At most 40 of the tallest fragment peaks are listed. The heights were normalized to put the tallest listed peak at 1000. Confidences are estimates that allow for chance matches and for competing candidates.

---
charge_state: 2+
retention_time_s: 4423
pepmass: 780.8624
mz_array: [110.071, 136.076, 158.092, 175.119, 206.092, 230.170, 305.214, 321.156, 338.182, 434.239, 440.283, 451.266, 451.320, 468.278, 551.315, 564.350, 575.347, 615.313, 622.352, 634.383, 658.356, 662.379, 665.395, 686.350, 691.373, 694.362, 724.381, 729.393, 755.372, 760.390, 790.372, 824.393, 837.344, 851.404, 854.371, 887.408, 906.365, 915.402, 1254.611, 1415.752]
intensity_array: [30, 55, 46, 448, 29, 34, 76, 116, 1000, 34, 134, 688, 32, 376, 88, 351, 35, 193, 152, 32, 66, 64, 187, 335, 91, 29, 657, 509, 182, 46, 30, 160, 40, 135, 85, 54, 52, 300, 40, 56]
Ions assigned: y1 175.119, y2 338.182, y3 451.266, y4 564.350, y5 724.381, b1 468.278, b2 615.313, b3 686.350, b4 837.344, y1-NH3 158.092, y2-NH3 321.156, y3-NH3 434.239, b2-CH4SO 551.315, b3-CH4SO 622.352, a1 440.283, a3 658.356, Imm-Y 136.076, whole tag 305.214
Top hit: (tmtpro)-YM(ox)AC(triox)C(cam)LLYR (90%)
Precursor error: -0.3 ppm
Share of listed intensity explained: 69%
Observed mass: 1559.710 Da

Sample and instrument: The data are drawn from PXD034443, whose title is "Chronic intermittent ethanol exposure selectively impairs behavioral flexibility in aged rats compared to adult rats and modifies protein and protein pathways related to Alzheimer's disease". Species of origin: Rattus norvegicus. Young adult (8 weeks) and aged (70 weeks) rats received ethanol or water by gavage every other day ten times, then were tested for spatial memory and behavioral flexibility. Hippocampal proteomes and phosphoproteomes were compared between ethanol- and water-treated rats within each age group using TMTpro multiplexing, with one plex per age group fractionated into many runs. Experimental condition: material: hippocampus; time: aged (70 weeks old at start); tmt mix: ethanol gavage and water gavage rats; fraction: 3. Proteolysis: trypsin. Recorded on Q Exactive HF.